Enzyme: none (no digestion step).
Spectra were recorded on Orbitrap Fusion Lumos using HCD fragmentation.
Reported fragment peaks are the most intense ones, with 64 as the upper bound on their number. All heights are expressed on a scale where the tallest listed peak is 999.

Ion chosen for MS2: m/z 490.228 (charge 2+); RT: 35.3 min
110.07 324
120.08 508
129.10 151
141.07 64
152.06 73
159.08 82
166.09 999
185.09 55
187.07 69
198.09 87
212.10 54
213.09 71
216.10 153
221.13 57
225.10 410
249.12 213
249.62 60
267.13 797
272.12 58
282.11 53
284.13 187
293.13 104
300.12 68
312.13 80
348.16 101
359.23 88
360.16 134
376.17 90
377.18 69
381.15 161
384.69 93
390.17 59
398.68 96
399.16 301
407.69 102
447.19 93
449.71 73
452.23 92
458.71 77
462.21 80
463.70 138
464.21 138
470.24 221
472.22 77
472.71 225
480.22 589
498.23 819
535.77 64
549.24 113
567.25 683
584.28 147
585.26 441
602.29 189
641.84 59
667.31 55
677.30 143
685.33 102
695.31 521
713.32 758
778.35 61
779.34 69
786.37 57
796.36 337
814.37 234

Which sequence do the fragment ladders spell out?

With a charge of 2+, the precursor at m/z 490.228 amounts to 978.441 Da as a neutral molecule.

The b series goes from the N-terminus, and its starting value is a proton (1.007):
b2 225.10: +224.09 = a gap that could be H + S
b3 312.13: +87.03 = S
b4 399.16: +87.03 = S
b5 498.23: +99.07 = V
b6 585.26: +87.03 = S
b7 713.32: +128.06 = Q
b8 814.37: +101.05 = T
MH+ - H2O - last b ion: 147.07 = F

The steps fix {224.09}SSVSQTF, where a mass stands for residues that they leave open.

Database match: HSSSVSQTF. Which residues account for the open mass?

224.09 = HS (calculated 224.091)
Peptide mass: 978.441 Da (calculated).

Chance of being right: 99%
What each peak is: 110.07 is H immonium, 120.08 is F immonium, 166.09 is y1, 198.09 is internal SQ-H2O, 216.10 is internal SQ, 225.10 is b2, 249.12 is y2-H2O, 249.62 is b5²⁺, 267.13 is y2, 293.13 is b6²⁺, 312.13 is b3, 348.16 is b7-H2O²⁺, 377.18 is y3-H2O, 381.15 is b4-H2O, 398.68 is b8-H2O²⁺, 399.16 is b4, 407.69 is b8²⁺, 464.21 is y4-H2O, 470.24 is a5, 480.22 is b5-H2O, 498.23 is b5, 567.25 is b6-H2O, 585.26 is b6, 685.33 is a7, 695.31 is b7-H2O, 713.32 is b7, 786.37 is a8, 796.36 is b8-H2O, 814.37 is b8